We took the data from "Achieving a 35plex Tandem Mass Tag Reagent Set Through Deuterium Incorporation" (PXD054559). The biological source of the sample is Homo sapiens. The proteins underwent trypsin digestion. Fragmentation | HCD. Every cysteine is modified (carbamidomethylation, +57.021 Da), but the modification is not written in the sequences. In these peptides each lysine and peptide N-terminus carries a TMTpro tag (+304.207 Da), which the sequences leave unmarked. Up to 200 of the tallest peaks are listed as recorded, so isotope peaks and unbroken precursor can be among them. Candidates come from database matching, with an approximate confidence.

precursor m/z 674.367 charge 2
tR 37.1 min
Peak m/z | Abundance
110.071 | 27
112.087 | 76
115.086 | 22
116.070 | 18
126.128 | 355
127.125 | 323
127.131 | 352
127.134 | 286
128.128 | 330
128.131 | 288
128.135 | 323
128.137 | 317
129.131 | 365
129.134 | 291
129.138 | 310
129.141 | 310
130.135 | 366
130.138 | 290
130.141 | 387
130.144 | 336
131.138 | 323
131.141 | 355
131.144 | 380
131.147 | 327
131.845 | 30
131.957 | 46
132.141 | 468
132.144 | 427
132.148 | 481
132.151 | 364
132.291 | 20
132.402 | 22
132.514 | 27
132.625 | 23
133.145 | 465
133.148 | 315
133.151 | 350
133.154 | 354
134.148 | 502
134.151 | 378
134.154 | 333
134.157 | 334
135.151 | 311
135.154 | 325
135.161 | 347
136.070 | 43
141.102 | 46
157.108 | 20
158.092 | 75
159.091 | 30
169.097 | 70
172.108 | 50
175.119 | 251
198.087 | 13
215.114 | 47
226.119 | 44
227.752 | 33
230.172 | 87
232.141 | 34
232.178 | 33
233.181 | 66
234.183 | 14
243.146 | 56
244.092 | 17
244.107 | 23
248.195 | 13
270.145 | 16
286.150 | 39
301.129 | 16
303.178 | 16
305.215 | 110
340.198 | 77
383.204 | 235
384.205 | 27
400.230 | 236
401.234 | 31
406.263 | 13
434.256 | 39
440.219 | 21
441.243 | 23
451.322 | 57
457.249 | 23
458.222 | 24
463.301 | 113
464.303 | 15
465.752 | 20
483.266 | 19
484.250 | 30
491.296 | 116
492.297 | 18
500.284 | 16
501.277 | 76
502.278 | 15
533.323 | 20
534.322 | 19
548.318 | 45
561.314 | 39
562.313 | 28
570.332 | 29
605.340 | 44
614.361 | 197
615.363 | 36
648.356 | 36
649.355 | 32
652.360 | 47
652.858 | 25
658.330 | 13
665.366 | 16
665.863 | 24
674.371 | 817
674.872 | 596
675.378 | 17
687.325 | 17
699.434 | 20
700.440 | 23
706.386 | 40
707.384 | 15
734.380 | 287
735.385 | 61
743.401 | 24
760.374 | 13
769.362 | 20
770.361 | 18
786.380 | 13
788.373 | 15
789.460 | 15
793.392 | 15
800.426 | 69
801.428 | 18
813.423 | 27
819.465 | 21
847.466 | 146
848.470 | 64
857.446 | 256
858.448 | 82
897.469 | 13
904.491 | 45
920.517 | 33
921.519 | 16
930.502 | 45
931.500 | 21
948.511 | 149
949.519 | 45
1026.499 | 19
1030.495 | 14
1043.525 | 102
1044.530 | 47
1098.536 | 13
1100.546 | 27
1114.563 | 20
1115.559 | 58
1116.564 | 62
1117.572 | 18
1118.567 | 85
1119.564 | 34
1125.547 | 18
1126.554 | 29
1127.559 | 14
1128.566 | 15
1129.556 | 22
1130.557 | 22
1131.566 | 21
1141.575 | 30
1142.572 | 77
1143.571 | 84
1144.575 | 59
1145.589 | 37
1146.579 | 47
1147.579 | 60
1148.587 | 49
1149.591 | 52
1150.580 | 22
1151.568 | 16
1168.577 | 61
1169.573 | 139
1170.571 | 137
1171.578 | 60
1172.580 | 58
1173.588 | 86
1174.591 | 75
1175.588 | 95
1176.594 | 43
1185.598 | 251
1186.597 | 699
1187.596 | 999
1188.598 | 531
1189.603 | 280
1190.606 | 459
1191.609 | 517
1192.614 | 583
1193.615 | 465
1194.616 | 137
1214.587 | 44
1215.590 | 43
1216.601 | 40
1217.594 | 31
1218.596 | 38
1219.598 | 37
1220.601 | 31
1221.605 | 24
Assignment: WGGELTPAGR - fairly high, 90%
Mods: only the fixed ones
Calculated monoisotopic mass: 1346.7267 Da
Matched intensity: 66%
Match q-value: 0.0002
Observed mass: 1346.719 Da
Assignments: 112.087 immonium R-NH3, 126.128 reporter, 127.125 reporter, 127.131 reporter, 127.134 reporter, 128.128 reporter, 128.131 reporter, 128.135 reporter, 128.137 reporter, 129.131 reporter, 129.134 reporter, 129.138 reporter, 129.141 reporter, 130.135 reporter, 130.138 reporter, 130.141 reporter, 130.144 reporter, 131.138 reporter, 131.141 reporter, 131.144 reporter, 131.147 reporter, 132.141 reporter, 132.144 reporter, 132.148 reporter, 132.151 reporter, 133.145 reporter, 133.148 reporter, 133.151 reporter, 133.154 reporter, 134.148 reporter, 134.151 reporter, 134.154 reporter, 134.157 reporter, 135.151 reporter, 135.154 reporter, 135.161 reporter, 157.108 y(1)-H2O, 158.092 y(1)-NH3, 159.091 immonium W, 175.119 y(1), 215.114 y(2)-NH3, 226.119 PAG internal, 232.141 y(2), 244.092 GGE internal, 270.145 TPA internal, 286.150 y(3)-NH3, 303.178 y(3), 305.215 whole tag, 383.204 y(4)-NH3, 384.205 y(4)-NH3 isotope, 400.230 y(4), 401.234 y(4) isotope, 463.301 a(1), 464.303 a(1) isotope, 483.266 y(5)-H2O, 484.250 y(5)-NH3, 491.296 b(1), 492.297 b(1) isotope, 501.277 y(5), 502.278 y(5) isotope, 548.318 b(2), 605.340 b(3), 614.361 y(6), 615.363 y(6) isotope, 665.366 precursor-H2O 2+, 665.863 precursor-NH3 2+, 674.371 precursor 2+, 674.872 precursor 2+ isotope, 675.378 precursor 2+ 2nd isotope, 706.386 a(4), 707.384 a(4) isotope, 734.380 b(4), 735.385 b(4) isotope, 743.401 y(7), 800.426 y(8), 801.428 y(8) isotope, 819.465 a(5), 847.466 b(5), 848.470 b(5) isotope, 857.446 y(9), 858.448 y(9) isotope, 920.517 a(6), 921.519 a(6) isotope, 930.502 b(6)-H2O, 931.500 b(6)-H2O isotope, 948.511 b(6), 949.519 b(6) isotope